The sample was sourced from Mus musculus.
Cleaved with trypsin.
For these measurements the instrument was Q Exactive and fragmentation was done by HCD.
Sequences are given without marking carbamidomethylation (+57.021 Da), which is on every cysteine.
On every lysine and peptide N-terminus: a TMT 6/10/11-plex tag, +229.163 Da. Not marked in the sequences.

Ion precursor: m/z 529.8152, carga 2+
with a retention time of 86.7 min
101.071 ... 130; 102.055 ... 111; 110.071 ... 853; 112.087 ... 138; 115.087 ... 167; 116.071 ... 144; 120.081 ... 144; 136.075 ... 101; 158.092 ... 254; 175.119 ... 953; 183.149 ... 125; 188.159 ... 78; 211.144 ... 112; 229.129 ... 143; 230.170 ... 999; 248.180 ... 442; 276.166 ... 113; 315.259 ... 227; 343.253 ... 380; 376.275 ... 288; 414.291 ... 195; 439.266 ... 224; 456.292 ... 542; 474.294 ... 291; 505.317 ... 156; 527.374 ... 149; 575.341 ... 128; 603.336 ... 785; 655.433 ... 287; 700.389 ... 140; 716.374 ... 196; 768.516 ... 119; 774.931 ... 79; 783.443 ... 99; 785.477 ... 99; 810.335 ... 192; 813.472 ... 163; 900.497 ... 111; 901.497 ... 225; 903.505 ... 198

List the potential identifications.
IMEPLAR
Chance of being right: 99%

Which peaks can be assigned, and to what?
m/z 175.12: y1
m/z 456.29: y4
m/z 716.37: y6
m/z 343.25: b1
m/z 474.29: b2
m/z 603.34: b3
m/z 700.39: b4
m/z 813.47: b5
m/z 158.09: y1-NH3
m/z 229.13: y2-NH3
m/z 439.27: y4-NH3
m/z 315.26: a1
m/z 575.34: a3
m/z 785.48: a5
m/z 183.15: internal-PL-CO
m/z 211.14: internal-PL
m/z 102.06: imm. E
m/z 112.09: imm. R-NH3
m/z 230.17: intact tag